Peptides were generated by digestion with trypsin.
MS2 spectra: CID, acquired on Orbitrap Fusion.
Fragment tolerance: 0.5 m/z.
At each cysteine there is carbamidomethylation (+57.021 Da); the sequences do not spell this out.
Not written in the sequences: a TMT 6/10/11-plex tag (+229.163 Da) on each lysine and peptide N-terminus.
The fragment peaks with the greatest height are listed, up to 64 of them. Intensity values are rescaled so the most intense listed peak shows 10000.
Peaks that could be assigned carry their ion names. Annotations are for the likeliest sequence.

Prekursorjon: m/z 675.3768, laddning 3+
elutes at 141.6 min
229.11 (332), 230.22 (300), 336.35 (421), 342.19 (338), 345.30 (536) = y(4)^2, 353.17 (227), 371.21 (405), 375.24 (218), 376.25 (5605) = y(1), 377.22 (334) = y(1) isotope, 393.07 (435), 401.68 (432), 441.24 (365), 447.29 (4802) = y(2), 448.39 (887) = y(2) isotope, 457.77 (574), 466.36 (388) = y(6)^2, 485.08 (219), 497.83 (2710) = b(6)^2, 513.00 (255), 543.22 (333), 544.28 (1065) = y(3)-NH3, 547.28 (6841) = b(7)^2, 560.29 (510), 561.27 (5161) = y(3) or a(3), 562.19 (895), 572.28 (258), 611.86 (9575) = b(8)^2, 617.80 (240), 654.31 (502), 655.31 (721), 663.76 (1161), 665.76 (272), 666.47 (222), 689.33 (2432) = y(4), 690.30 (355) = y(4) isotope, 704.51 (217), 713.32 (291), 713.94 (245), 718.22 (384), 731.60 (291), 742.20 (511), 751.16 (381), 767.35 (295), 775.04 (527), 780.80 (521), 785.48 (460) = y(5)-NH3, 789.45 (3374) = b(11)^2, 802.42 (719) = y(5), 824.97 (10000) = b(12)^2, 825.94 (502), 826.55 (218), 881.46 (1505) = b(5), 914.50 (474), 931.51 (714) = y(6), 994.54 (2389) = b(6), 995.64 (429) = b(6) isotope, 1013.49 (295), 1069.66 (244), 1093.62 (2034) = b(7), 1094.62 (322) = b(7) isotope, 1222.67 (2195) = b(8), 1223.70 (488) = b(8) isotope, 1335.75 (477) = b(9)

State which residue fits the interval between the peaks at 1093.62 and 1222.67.
The gap amounts to 129.05; the matching residue is glutamate (E) at residue mass 129.04.

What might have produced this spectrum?
LDMEYLVELQNAK (99%)

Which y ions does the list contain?
y1, y2, y4, y5 and y6.

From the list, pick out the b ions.
b5, b6, b7, b8, b9, b11 and b12.